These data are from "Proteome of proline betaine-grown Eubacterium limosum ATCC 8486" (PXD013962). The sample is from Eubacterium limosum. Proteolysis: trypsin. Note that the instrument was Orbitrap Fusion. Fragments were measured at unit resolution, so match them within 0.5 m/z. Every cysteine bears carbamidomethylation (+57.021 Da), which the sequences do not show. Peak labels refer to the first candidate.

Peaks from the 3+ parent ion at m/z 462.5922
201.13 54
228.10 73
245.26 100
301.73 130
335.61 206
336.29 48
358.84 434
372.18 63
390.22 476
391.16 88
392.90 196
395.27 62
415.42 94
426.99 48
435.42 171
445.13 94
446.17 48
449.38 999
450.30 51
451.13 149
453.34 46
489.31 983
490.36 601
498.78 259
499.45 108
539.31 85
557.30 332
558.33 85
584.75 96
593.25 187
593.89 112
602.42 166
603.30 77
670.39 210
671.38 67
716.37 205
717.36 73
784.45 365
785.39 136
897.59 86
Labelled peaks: y3 +ENK at 390.22; y4 +V at 489.31; y4++ at 245.26; y5 +I at 602.42; y5++ at 301.73; y6 +N at 716.37; y6++ at 358.84; y7++ +L at 415.42; y10++ +QDI at 593.25; b2 +TV at 201.13; b5 +QDI at 557.30; b6 +L at 670.39; b6++ at 335.61; b7 +N at 784.45; b7++ at 392.90; b8 +I at 897.59; b8++ at 449.38; b9++ +V at 498.78; y3-H2O at 372.18; b5-H2O at 539.31; y3 M+1 at 391.16; b5 M+1 at 558.33; y5 M+1 at 603.30; b6 M+1 at 671.38; y6 M+1 at 717.36; b7 M+1 at 785.39
Match: TVQDILNIVENK
Estimated confidence: almost certain
PTMs: none; Theoretical neutral mass: 1384.7562 Da; Bonds covered: 6 of 11; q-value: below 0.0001; Protein match: Acyl carrier protein (B2M23_15185, A0A0U3FHD9); Protein positions: 62-73; Organism: Eubacterium limosum; Order taken from the database: T1-V2, Q3-I5, E10-K12